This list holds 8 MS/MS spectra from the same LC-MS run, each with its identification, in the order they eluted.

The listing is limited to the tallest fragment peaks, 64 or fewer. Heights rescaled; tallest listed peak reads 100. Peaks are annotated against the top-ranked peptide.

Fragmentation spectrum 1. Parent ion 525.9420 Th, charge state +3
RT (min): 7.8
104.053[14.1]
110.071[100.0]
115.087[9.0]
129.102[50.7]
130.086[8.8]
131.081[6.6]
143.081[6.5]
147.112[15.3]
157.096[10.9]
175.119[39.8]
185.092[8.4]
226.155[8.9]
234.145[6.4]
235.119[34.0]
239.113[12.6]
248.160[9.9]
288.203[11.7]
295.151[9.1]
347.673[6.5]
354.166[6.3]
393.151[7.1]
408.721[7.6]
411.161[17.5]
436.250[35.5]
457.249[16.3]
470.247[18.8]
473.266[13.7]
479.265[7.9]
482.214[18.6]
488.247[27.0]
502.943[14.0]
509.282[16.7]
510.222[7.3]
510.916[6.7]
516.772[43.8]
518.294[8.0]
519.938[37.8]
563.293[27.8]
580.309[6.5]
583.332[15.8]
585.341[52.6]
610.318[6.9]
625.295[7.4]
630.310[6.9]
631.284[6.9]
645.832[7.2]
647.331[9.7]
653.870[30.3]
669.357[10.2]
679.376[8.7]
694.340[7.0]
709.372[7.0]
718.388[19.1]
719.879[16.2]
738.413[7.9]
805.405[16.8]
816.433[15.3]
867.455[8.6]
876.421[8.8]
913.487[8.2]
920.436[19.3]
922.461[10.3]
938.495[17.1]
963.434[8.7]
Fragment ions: 110.071 immonium H, 129.102 y1-H2O, 130.086 y1-NH3, 147.112 y1, 239.113 b2, 248.160 y2, 393.151 b4-H2O, 411.161 b4, 519.938 p-H2O+++, 583.332 y10++, 610.318 y5, 669.357 y12++, 719.879 y13++, 738.413 y6, 867.455 y7, 938.495 y8
Possible sequences: {"HTGDVKAEKNTFTK": 0.99}

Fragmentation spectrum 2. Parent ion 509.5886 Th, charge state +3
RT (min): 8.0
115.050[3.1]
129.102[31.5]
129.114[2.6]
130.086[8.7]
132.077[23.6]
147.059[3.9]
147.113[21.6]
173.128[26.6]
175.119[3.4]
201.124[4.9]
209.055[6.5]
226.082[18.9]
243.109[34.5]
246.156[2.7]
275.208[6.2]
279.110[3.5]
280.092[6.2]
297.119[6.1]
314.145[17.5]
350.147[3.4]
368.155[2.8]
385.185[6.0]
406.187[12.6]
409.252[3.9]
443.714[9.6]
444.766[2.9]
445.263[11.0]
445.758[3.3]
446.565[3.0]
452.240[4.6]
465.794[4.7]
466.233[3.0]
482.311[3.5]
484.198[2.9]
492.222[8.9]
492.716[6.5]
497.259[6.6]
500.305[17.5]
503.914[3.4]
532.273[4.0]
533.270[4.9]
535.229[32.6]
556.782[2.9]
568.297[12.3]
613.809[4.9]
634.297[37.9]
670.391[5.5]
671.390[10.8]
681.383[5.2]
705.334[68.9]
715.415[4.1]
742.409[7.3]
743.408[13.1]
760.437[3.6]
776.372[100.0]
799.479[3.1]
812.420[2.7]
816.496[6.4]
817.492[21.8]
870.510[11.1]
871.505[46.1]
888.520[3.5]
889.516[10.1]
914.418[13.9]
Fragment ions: 129.114 immonium R, 175.119 y1, 246.156 y2, 452.240 y12+++, 497.259 y4, 503.914 p-NH3+++, 556.782 y10++, 568.297 y5, 613.809 y11++, 681.383 y6, 812.420 y7
Possible sequences: {"GDKNGKDMLANHAR": 0.90}

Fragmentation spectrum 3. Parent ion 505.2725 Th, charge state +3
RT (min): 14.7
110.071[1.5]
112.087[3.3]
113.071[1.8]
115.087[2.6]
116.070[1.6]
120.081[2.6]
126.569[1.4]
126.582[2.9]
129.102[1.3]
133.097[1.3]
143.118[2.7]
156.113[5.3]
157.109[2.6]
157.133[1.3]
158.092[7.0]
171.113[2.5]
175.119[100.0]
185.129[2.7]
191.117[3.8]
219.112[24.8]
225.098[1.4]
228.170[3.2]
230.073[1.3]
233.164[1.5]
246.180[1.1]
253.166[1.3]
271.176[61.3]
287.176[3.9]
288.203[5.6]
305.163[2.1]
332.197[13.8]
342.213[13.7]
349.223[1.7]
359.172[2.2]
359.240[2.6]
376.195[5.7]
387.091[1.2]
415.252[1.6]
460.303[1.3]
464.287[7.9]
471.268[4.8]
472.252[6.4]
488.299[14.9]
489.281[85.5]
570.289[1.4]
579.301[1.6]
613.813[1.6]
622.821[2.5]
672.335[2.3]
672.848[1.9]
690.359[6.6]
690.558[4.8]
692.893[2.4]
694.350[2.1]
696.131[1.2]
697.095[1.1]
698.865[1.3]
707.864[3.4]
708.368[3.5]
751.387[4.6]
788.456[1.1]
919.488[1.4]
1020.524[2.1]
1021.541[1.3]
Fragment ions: 110.071 immonium H, 112.087 immonium R-NH3, 129.102 y1-H2O, 143.118 a2, 171.113 b2, 472.252 y13+++, 570.289 y10-H2O++, 579.301 y10++, 613.813 y11-H2O++, 622.821 y11++, 698.865 y13-H2O++, 707.864 y13++, 708.368 y13++ iso1, 788.456 y7, 919.488 y8, 1020.524 y9
Possible sequences: {"VAVSHTMSLRPGMK": 0.90}

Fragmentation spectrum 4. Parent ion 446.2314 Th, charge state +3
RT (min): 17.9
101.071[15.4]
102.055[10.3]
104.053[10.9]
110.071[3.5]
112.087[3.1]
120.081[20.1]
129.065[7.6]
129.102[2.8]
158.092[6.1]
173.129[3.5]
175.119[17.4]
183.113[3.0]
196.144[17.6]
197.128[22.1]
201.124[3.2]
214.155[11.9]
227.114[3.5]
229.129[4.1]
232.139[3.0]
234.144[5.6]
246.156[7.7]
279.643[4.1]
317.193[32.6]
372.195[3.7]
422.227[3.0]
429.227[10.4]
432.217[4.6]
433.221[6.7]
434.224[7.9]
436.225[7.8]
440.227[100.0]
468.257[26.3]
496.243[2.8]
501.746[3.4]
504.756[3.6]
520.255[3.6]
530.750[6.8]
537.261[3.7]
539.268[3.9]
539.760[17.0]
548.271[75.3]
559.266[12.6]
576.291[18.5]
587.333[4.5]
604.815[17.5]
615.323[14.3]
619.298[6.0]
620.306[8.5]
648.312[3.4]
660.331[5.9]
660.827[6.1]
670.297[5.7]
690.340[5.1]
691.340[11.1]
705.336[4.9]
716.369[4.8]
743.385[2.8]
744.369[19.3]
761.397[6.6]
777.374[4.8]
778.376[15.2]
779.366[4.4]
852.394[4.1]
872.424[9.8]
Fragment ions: 101.071 a1, 102.055 immonium E, 104.053 immonium M, 112.087 immonium R-NH3, 120.081 immonium F, 158.092 y1-NH3, 173.129 IS-CO internal, 175.119 y1, 183.113 IS-H2O internal, 201.124 IS internal, 214.155 a2, 229.129 y2-NH3, 246.156 y2, 317.193 y3, 372.195 b6-H2O++, 433.221 RFE internal, 436.225 b7-H2O++, 440.227 p-H2O+++, 468.257 b4-NH3, 496.243 y8-NH3++, 501.746 b8-H2O++, 504.756 y8++, 520.255 SRFE internal, 537.261 b9-H2O++, 539.268 y9-H2O++, 539.760 y9-NH3++, 548.271 y9++, 559.266 y5-NH3, 576.291 y5, 604.815 y10++, 615.323 b5-NH3, 705.336 y6, 743.385 b6-H2O, 744.369 b6-NH3, 761.397 b6, 872.424 b7-NH3
Possible sequences: {"QISRFEQMAAR": 0.99}

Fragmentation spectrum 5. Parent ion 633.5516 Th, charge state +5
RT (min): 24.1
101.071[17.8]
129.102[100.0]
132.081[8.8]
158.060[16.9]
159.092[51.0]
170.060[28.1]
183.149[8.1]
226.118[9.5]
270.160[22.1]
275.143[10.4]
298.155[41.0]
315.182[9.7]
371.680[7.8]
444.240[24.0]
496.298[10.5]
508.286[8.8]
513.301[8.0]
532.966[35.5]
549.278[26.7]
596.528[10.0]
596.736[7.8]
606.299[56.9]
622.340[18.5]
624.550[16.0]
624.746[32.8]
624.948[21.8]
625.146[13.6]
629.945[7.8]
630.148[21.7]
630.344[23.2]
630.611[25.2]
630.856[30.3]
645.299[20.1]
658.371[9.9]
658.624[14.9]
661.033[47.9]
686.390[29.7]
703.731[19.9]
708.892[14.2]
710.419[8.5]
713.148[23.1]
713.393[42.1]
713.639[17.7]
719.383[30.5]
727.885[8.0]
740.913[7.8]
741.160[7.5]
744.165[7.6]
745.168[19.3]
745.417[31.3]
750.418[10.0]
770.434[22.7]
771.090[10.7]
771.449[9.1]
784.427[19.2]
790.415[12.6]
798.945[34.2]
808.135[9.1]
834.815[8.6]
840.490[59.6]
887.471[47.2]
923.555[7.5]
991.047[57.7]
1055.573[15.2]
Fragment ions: 101.071 immonium Q, 159.092 immonium W, 226.118 QP internal, 275.143 y4++, 298.155 b2-NH3, 315.182 b2, 371.680 b6++, 444.240 y8++, 508.286 y9++, 532.966 y14+++, 549.278 y4, 606.299 y5, 622.340 y11++, 629.945 p-H2O^5, 630.148 p-NH3^5, 630.344 p-NH3^5 iso1, 645.299 b5, 661.033 y18+++, 686.390 y12++, 703.731 y19+++, 710.419 PQKLDK internal, 719.383 y6, 727.885 b13++, 750.418 y13++, 770.434 y21+++, 784.427 b14++, 790.415 y7, 798.945 y14++, 808.135 y22+++, 840.490 y23+++, 887.471 y8, 991.047 y18++
Possible sequences: {"WKDSQPLTVKPSSLPQKLDKPALGPNYR": 0.99}

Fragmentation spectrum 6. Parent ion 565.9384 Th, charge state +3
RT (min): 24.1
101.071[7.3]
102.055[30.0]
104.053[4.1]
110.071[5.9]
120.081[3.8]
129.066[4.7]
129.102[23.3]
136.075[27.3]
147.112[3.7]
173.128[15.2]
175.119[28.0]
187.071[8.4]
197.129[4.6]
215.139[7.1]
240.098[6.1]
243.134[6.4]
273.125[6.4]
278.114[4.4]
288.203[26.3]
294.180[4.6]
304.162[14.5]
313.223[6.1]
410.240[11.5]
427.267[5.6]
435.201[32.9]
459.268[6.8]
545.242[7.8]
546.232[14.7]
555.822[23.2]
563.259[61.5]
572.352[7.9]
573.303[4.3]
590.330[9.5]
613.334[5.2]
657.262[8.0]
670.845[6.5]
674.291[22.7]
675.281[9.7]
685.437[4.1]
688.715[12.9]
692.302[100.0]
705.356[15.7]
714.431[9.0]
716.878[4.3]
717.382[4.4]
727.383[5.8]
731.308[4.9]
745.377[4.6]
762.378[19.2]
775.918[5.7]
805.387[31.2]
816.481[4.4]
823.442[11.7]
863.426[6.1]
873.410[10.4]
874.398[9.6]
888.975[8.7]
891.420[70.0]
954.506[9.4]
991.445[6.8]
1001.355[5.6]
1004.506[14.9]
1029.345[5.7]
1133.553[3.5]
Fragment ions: 101.071 immonium Q, 102.055 immonium E, 104.053 immonium M, 136.075 immonium Y, 175.119 y1, 187.071 GE internal, 215.139 EI-CO internal, 243.134 EI internal, 273.125 y4-H2O++, 278.114 NY internal, 304.162 y2, 313.223 b3, 410.240 b4-NH3, 427.267 b4, 435.201 y3, 546.232 y4-NH3, 563.259 y4, 573.303 b5-NH3, 590.330 b5, 674.291 y5-H2O, 675.281 y5-NH3, 692.302 y5, 705.356 b6, 762.378 b7, 805.387 y6, 863.426 a8, 873.410 b8-H2O, 874.398 b8-NH3, 891.420 b8, 991.445 y8, 1004.506 b9, 1133.553 b10
Possible sequences: {"KALNYDGEIEQMER": 0.99}

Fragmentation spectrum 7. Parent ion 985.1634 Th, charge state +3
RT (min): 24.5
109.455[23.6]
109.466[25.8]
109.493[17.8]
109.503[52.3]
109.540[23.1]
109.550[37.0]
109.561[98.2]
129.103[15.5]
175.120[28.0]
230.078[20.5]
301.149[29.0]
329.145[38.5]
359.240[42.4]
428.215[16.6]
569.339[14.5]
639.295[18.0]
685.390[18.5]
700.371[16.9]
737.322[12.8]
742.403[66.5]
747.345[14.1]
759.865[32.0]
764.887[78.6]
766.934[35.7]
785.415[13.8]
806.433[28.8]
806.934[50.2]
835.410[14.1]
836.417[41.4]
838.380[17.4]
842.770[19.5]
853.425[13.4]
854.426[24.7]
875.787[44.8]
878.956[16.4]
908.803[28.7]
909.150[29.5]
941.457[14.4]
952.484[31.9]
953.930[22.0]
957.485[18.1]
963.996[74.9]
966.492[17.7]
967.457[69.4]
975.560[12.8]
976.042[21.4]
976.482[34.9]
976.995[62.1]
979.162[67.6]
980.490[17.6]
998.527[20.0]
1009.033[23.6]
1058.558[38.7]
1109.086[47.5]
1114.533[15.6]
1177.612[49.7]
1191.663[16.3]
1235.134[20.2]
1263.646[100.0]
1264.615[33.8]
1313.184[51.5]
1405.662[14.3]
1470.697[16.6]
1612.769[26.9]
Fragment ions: 175.120 y1, 230.078 b3, 301.149 a4, 329.145 b4, 428.215 b5, 737.322 b8, 742.403 y13++, 838.380 b9, 878.956 y16++, 952.484 y17++, 979.162 p-H2O+++, 1009.033 y18++, 1058.558 y19++, 1109.086 y20++, 1177.612 y21++, 1235.134 y22++, 1263.646 y23++, 1313.184 y24++, 1470.697 b15
Possible sequences: {"GGDVVGDHTVIFASDGERLELTHKASSR": 0.90}

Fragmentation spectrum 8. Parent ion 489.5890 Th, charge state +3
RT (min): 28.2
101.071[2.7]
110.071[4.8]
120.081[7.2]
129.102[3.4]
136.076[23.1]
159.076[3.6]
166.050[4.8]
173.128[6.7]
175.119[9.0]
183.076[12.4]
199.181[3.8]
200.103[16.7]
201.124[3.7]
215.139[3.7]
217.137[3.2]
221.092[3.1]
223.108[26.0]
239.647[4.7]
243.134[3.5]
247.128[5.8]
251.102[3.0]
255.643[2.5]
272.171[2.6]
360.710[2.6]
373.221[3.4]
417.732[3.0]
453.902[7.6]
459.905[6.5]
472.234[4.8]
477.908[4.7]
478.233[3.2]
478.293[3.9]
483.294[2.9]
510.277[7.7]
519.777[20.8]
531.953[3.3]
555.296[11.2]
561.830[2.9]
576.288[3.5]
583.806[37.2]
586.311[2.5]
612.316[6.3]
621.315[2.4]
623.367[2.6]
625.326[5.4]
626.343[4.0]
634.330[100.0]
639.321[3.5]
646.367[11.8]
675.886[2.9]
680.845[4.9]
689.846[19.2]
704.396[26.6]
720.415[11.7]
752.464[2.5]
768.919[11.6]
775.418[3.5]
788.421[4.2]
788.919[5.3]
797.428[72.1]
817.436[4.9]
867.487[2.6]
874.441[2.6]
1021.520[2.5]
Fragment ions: 101.071 immonium Q, 120.081 immonium F, 159.076 TG internal, 175.119 y1, 183.076 b2-NH3, 200.103 b2, 239.647 y3++, 417.732 y6++, 478.293 y3, 519.777 y8++, 555.296 y9++, 576.288 y4-NH3, 583.806 y10++, 625.326 y11-H2O++, 634.330 y11++, 689.846 y12-NH3++, 817.436 y6-NH3, 874.441 b9, 1021.520 y8-NH3
Possible sequences: {"AQTGAGFLQDFRR": 0.99}

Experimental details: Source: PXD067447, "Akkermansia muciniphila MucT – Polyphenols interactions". Source organism: Akkermansia muciniphila ATCC BAA-835. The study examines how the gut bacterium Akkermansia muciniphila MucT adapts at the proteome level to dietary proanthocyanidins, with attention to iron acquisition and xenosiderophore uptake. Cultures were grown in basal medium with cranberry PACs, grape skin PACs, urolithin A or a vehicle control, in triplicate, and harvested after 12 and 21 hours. Experimental condition: strain: MucT (ATCC BAA-835); material: cells; medium: basal medium; treatment: vehicle control; time: 21 h. Protease: trypsin. The mass spectrometer used was Orbitrap Exploris 480, with HCD as the fragmentation method.